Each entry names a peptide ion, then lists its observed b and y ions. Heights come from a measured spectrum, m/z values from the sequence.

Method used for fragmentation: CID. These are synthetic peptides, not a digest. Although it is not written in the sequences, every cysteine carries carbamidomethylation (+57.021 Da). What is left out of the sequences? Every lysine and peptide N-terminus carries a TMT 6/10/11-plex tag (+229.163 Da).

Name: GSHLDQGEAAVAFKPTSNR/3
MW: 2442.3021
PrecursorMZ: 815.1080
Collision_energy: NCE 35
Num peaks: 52
256.145 2 b3++
287.192 5 b1
287.651 3 y5++
312.687 3 b4++
370.200 7 b5++
374.224 10 b2
376.194 36 y3
434.230 14 b6++
462.740 20 b7++
466.280 2 y6++
477.242 5 y4
511.283 22 b3
527.262 46 b8++
539.814 14 y7++
562.780 86 b9++
574.294 66 y5
575.333 37 y8++
598.299 85 b10++
624.367 32 b4
624.867 19 y9++
647.833 20 b11++
660.385 22 y10++
683.352 14 b12++
695.904 32 y11++
739.394 100 b5
756.886 20 b13++
760.425 15 y12++
788.936 59 y13++
852.965 53 y14++
867.452 14 b6
910.479 31 y15++
924.474 8 b7
931.552 25 y6
935.515 90 b14++
967.021 22 y16++
984.041 8 b15++
1034.565 25 b16++
1035.550 24 y17++
1053.516 19 b8
1078.081 5 b17++
1078.621 34 y7
1124.553 7 b9
1135.103 64 b18++
1149.658 42 y8
1195.590 8 b10
1248.726 10 y9
1294.659 10 b11
1319.763 5 y10
1365.696 5 b12
1390.800 7 y11
1512.764 5 b13
1576.865 3 y13

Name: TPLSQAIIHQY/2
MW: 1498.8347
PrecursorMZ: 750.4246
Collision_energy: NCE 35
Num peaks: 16
310.140 5 y2
331.218 8 b1
447.199 24 y3
541.355 4 b3
560.283 8 y4
595.858 25 b9++
628.387 3 b4
659.888 100 b10++
673.367 3 y5
756.445 3 b5
827.482 19 b6
940.567 47 b7
959.495 1 y8
1053.651 72 b8
1169.631 9 y10
1190.709 10 b9

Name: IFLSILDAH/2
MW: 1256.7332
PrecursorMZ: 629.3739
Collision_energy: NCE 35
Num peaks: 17
227.114 22 y2
228.116 2 y4++
342.141 14 y3
343.254 11 b1
455.225 9 y4
458.250 4 y8++
490.323 7 b2
568.309 3 y5
603.407 16 b3
655.341 3 y6
690.439 24 b4
768.425 3 y7
803.523 38 b5
915.493 10 y8
916.607 37 b6
1031.634 100 b7
1102.671 99 b8

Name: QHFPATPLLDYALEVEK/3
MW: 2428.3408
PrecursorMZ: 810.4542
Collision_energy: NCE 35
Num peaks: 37
358.229 1 b1
376.276 38 y1
405.727 1 b5++
456.250 2 b6++
495.288 2 b2
504.777 5 b7++
505.318 100 y2
540.811 2 y7++
561.319 11 b8++
598.324 1 y8++
604.387 65 y3
617.861 1 b9++
642.356 16 b3
654.866 2 y9++
675.374 27 b10++
711.408 3 y10++
733.429 56 y4
739.409 1 b4
756.906 29 b11++
759.934 13 y11++
792.425 75 b12++
845.977 3 y13++
846.513 35 y5
848.967 51 b13++
894.503 7 y14++
911.494 11 b6
913.488 90 b14++
917.551 15 y6
963.022 97 b15++
1027.543 47 b16++
1036.567 2 y16++
1080.614 7 y7
1121.630 2 b8
1195.641 8 y8
1234.715 2 b9
1308.725 2 y9
1349.741 2 b10

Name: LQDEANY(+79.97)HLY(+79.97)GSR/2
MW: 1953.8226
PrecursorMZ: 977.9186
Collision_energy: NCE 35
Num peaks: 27
319.172 4 y3
343.254 8 b1
471.313 12 b2
562.202 8 y4
585.212 4 y8++
586.340 100 b3
640.779 3 b8++
675.286 9 y5
685.252 1 y10++
697.321 4 b9++
715.382 24 b4
786.419 9 b5
812.345 13 y6
818.836 2 b10++
847.347 4 b11++
890.863 4 b12++
900.462 18 b6
1055.375 9 y7
1143.492 10 b7
1169.418 7 y8
1240.455 16 y9
1280.551 7 b8
1369.497 24 y10
1393.635 7 b9
1484.524 7 y11
1636.665 6 b10
1780.718 2 b12

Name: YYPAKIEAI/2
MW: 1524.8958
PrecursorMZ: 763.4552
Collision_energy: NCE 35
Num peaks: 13
393.234 20 b1
485.810 1 y7++
541.326 22 b5++
556.297 30 b2
567.342 2 y8++
597.868 24 b6++
662.389 100 b7++
697.908 30 b8++
724.387 3 b4
802.524 4 y5
873.561 2 y6
970.613 45 y7
1133.677 19 y8

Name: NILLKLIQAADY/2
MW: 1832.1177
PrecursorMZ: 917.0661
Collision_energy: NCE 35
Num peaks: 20
344.213 4 b1
457.297 7 b2
567.241 1 y5
570.381 10 b3
577.407 29 b6++
633.949 34 b7++
683.465 10 b4
688.921 1 y10++
697.979 44 b8++
733.497 33 b9++
769.016 28 b10++
826.529 100 b11++
1040.723 7 b5
1150.667 7 y8
1153.807 8 b6
1263.751 6 y9
1266.891 11 b7
1376.835 5 y10
1394.950 2 b8
1489.919 2 y11

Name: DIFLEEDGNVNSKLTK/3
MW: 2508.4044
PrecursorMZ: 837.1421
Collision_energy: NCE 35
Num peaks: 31
345.197 13 b1
376.276 6 y1
458.281 8 b2
474.336 2 y4++
477.323 7 y2
517.852 6 y5++
590.407 7 y3
605.350 13 b3
624.408 4 y7++
681.429 3 y8++
709.940 100 y9++
718.434 11 b4
767.454 9 y10++
847.476 12 b5
896.496 14 y12++
947.665 4 y4
953.038 15 y13++
960.509 6 b13++
976.519 8 b6
1017.051 5 b14++
1026.573 13 y14++
1034.697 4 y5
1067.575 6 b15++
1083.115 15 y15++
1091.546 35 b7
1148.740 9 y6
1247.809 1 y7
1262.610 7 b9
1361.852 3 y8
1418.873 2 y9
1475.722 1 b11

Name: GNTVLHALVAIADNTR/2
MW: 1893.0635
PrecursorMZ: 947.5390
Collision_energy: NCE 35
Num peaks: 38
287.192 3 b1
390.210 52 y3
401.235 13 b2
430.235 6 y8++
502.282 40 b3
505.237 6 y4
518.311 14 b8++
567.845 19 b9++
576.274 19 y5
601.351 71 b4
603.364 19 b10++
659.906 3 b11++
689.358 16 y6
695.424 3 b12++
696.902 3 y13++
714.435 81 b5
752.938 5 b13++
760.395 46 y7
809.959 2 b14++
851.494 59 b6
859.463 38 y8
860.483 13 b15++
922.531 44 b7
972.547 41 y9
1035.615 41 b8
1043.584 70 y10
1134.683 40 b9
1180.643 100 y11
1205.720 24 b10
1293.727 67 y12
1318.804 17 b11
1389.842 6 b12
1392.796 16 y13
1493.844 8 y14
1504.869 35 b13
1607.886 3 y15
1618.911 2 b14
1719.959 5 b15

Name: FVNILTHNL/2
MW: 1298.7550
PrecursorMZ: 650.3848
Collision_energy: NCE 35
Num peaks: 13
246.145 1 y2
377.239 1 b1
383.204 9 y3
476.307 2 b2
484.251 7 y4
527.816 15 b7++
584.837 100 b8++
590.350 5 b3
597.336 3 y5
703.434 12 b4
816.518 27 b5
917.566 36 b6
1054.625 3 b7

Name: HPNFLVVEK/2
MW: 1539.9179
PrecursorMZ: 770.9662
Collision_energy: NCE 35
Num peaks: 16
367.229 37 b1
376.276 11 y1
505.318 8 y2
578.325 3 b3
587.855 2 y8++
604.387 16 y3
703.455 10 y4
725.393 5 b4
816.539 7 y5
838.477 9 b5
937.546 8 b6
963.608 4 y6
1036.614 6 b7
1077.651 4 y7
1165.657 7 b8
1174.703 100 y8